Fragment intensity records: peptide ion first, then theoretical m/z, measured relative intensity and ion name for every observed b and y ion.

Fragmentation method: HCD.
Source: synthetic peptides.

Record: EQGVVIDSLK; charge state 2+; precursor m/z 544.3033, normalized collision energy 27
147.113	30 [y1]
258.108	102 [b2]
260.197	18 [y2]
315.130	37 [b3]
337.708	22 [y6^2]
347.229	76 [y3]
387.242	5 [y7^2]
414.198	18 [b4]
415.753	5 [y8^2]
462.256	191 [y4]
479.782	12 [y9^2]
513.267	8 [b5]
575.340	432 [y5]
674.408	1000 [y6]
773.477	65 [y7]
830.498	584 [y8]

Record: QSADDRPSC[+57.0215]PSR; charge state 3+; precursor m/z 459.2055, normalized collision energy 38
175.119	456 [y1]
216.098	62 [b2]
352.163	96 [y6^2]
359.204	475 [y3]
430.214	658 [y7^2]
487.727	1000 [y8^2]
519.234	139 [y4]
545.241	575 [y9^2]
580.759	315 [y10^2]
606.266	206 [y5]
624.275	272 [y11^2]
703.319	534 [y6]

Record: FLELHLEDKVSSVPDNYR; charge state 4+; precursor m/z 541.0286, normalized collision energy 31
175.119	50 [y1]
261.160	114 [b2]
332.656	597 [y5^2]
338.182	25 [y2]
382.190	7 [y6^2]
390.202	35 [b3]
441.740	8 [b7^2]
452.225	195 [y3]
499.253	7 [b8^2]
503.286	20 [b4]
553.609	33 [y14^3]
563.301	17 [b9^2]
567.252	244 [y4]
582.804	9 [y10^2]
612.835	25 [b10^2]
634.318	31 [y16^3]
640.345	48 [b5]
656.351	11 [b11^2]
664.305	1000 [y5]
672.013	28 [y17^3]
699.867	21 [b12^2]
753.429	27 [b6]
761.381	41 [y13^2]
763.373	31 [y6]
829.910	18 [y14^2]
850.405	54 [y7]
882.472	22 [b7]
937.437	102 [y8]
997.499	40 [b8]
1036.506	20 [y9]
1125.594	7 [b9]

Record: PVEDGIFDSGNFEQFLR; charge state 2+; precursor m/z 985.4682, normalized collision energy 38
175.119	542 [y1]
197.128	905 [b2]
288.203	140 [y2]
326.171	452 [b3]
435.271	162 [y3]
441.198	298 [b4]
498.219	360 [b5]
563.330	391 [y4]
611.304	44 [b6]
692.373	132 [y5]
758.372	27 [b7]
839.441	93 [y6]
953.484	77 [y7]
1010.505	250 [y8]
1097.537	1000 [y9]
1212.564	403 [y10]
1359.633	741 [y11]
1472.717	106 [y12]
1529.738	229 [y13]
1644.765	121 [y14]
1773.808	73 [y15]

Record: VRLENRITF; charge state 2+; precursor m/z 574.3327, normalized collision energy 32
166.086	327 [y1]
256.177	248 [b2]
267.134	519 [y2]
369.261	42 [b3]
384.727	741 [b6^2]
441.269	120 [b7^2]
491.793	419 [b8^2]
498.303	525 [b4]
524.799	142 [y8^2]
536.319	68 [y4]
612.346	109 [b5]
650.362	627 [y5]
779.405	296 [y6]
892.489	1000 [y7]

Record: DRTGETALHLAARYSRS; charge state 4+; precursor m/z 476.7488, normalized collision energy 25
106.050	36 [y1]
280.127	19 [b5^2]
330.651	36 [b6^2]
354.193	450 [y9^3]
366.170	67 [b7^2]
370.196	16 [y6^2]
391.888	205 [y10^3]
405.714	156 [y7^2]
415.567	68 [y11^3]
422.712	32 [b8^2]
430.204	15 [b4]
449.249	286 [y12^3]
462.257	588 [y8^2]
464.916	27 [b13^3]
491.241	156 [b9^2]
511.271	24 [y14^3]
530.786	1000 [y9^2]
544.953	35 [y15^3]
547.783	46 [b10^2]
548.281	29 [b15^3]
559.247	185 [b5]
583.302	23 [b11^2]
587.328	348 [y10^2]
600.315	18 [b16^3]
622.847	171 [y11^2]
660.295	110 [b6]
673.370	70 [y12^2]
731.332	272 [b7]
844.416	155 [b8]

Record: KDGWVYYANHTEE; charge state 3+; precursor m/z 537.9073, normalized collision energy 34
148.060	725 [y1]
244.129	306 [b2]
258.108	12 [y4^2]
277.103	26 [y2]
293.653	7 [b5^2]
301.151	61 [b3]
315.130	9 [y5^2]
350.648	14 [y6^2]
378.151	38 [y3]
432.180	46 [y7^2]
487.230	262 [b4]
513.712	10 [y8^2]
515.210	228 [y4]
586.298	1000 [b5]
617.786	17 [b10^2]
629.253	184 [y5]
668.309	26 [b11^2]
700.290	378 [y6]
732.831	8 [b12^2]
749.362	401 [b6]
863.353	303 [y7]
912.425	41 [b7]
983.462	9 [b8]
1026.416	53 [y8]
1097.505	20 [b9]

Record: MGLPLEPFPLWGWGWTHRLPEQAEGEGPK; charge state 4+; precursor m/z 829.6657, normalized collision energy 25
147.113	15 [y1]
189.069	386 [b2]
244.166	18 [y2]
301.187	70 [y3]
302.153	260 [b3]
399.206	47 [b4]
487.251	24 [y5]
512.290	28 [b5]
521.246	17 [y10^2]
597.964	43 [y16^3]
641.333	151 [b6]
655.839	17 [y12^2]
659.990	44 [y17^3]
678.998	57 [y18^3]
687.331	24 [y7]
724.368	64 [y13^2]
741.024	122 [y19^3]
774.892	107 [y14^2]
811.070	425 [y21^3]
815.389	18 [y8]
860.092	50 [y22^3]
867.932	122 [y15^2]
885.454	43 [b8]
892.443	764 [y23^3]
896.442	271 [y16^2]
935.458	177 [y24^3]
973.152	69 [y25^3]
989.482	98 [y17^2]
1005.503	509 [y26^3]
1005.825	1000 [b26^3]
1017.993	312 [y18^2]
1041.485	55 [y10]
1081.543	17 [b18^2]
1095.591	38 [b10]
1111.032	205 [y19^2]
1167.574	29 [y20^2]
1216.101	265 [y21^2]
1289.635	19 [y22^2]
1338.161	213 [y23^2]
1338.692	398 [b12]

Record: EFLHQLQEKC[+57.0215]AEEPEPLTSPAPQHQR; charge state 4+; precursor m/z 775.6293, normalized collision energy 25
175.119	43 [y1]
220.622	23 [y3^2]
277.118	71 [b2]
303.178	73 [y2]
333.178	428 [y5^2]
368.696	35 [y6^2]
390.202	16 [b3]
417.222	652 [y7^2]
440.236	51 [y3]
460.738	334 [y8^2]
486.588	36 [y13^3]
511.262	207 [y9^2]
527.261	72 [b4]
548.256	24 [b13^3]
567.804	13 [y10^2]
568.295	33 [y4]
577.304	21 [b9^2]
580.607	23 [b14^3]
616.331	522 [y11^2]
623.621	51 [b15^3]
649.639	22 [y17^3]
655.320	67 [b5]
655.972	67 [b16^3]
657.319	69 [b10^2]
665.348	567 [y5]
680.852	12 [y12^2]
692.337	24 [y18^3]
692.838	88 [b11^2]
727.349	79 [b18^3]
729.378	380 [y13^2]
735.352	37 [y19^3]
736.385	105 [y6]
757.359	148 [b12^2]
768.404	88 [b6]
778.038	24 [y20^3]
793.900	56 [y14^2]
815.732	61 [y21^3]
821.880	475 [b13^2]
833.438	956 [y7]
858.419	132 [y22^3]
858.421	132 [y15^2]
870.406	43 [b14^2]
893.940	80 [y16^2]
896.462	86 [b7]
904.105	77 [y23^3]
920.470	298 [y8]
934.928	1000 [b15^2]
941.800	43 [y24^3]
973.955	97 [y17^2]
1021.517	250 [y9]
1025.505	94 [b8]
1039.996	151 [b17^2]
1090.520	83 [b18^2]
1134.036	88 [b19^2]
1153.600	25 [b9]
1218.081	24 [b21^2]
1231.654	57 [y11]
1513.710	12 [b12]
1642.753	24 [b13]

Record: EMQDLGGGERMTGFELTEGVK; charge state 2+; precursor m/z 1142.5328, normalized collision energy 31
147.113	379 [y1]
246.181	229 [y2]
261.090	51 [b2]
303.203	867 [y3]
432.245	298 [y4]
504.176	196 [b4]
533.293	531 [y5]
646.377	323 [y6]
775.420	84 [y7]
819.848	108 [b15^2]
890.949	1000 [y17^2]
926.914	95 [b17^2]
979.509	80 [y9]
1012.491	87 [y19^2]
1019.946	114 [b19^2]
1080.557	68 [y10]
1638.689	92 [b15]

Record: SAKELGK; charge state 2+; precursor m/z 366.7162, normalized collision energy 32
147.113	562 [y1]
159.076	346 [b2]
204.134	784 [y2]
287.171	171 [b3]
287.682	230 [y5^2]
317.218	721 [y3]
323.200	438 [y6^2]
416.214	447 [b4]
446.261	750 [y4]
529.298	148 [b5]
574.356	1000 [y5]
586.320	90 [b6]
645.393	263 [y6]

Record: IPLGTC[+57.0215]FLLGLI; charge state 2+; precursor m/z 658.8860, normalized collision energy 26
132.102	201 [y1]
245.186	272 [y2]
302.207	123 [y3]
415.292	79 [y4]
789.396	79 [b7]
902.480	334 [b8]
1015.565	213 [b9]
1072.586	1000 [b10]
1185.670	137 [b11]